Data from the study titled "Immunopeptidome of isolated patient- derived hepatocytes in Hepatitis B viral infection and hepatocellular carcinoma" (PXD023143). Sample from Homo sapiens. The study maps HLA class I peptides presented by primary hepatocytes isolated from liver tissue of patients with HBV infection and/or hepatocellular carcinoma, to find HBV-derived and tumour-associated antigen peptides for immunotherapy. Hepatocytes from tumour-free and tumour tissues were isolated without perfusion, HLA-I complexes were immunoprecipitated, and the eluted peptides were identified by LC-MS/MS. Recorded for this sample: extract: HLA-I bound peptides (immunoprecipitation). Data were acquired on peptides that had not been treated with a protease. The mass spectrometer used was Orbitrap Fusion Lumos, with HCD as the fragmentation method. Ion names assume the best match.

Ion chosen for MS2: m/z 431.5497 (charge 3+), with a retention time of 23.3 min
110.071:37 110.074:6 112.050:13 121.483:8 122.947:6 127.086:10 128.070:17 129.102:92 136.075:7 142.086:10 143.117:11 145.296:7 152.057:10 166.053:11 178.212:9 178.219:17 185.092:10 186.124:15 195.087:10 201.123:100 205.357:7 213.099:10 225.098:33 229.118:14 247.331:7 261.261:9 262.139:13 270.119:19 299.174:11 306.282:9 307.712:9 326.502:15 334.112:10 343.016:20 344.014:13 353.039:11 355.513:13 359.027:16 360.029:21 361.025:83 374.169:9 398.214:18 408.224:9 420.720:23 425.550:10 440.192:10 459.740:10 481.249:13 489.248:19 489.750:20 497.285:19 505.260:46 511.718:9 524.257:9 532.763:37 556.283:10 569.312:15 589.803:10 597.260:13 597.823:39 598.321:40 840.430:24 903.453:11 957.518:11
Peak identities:
  110.071 immonium H
  195.087 y(2)-H2O
  201.123 a(2)
  213.099 y(2)
  229.118 b(2)
  270.119 y(3)
  299.174 int. AQV
  326.502 y(10)+++
  355.513 y(11)+++
  398.214 y(4)
  420.720 y(9)++
  425.550 prec-H2O+++
  489.248 y(10)++
  489.750 y(10)++ isotope
  497.285 y(5)
  532.763 y(11)++
  597.260 b(6)
  840.430 y(9)
Ranked matches:
- DLSHGSAQVKGHG (high)
Modified residues: none
Molecular formula: C53H85N19O19
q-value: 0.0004
Observed mass: 1291.627 Da
Stretches of unproven order: D1-L2, G5-S6, A7-Q8, H12-G13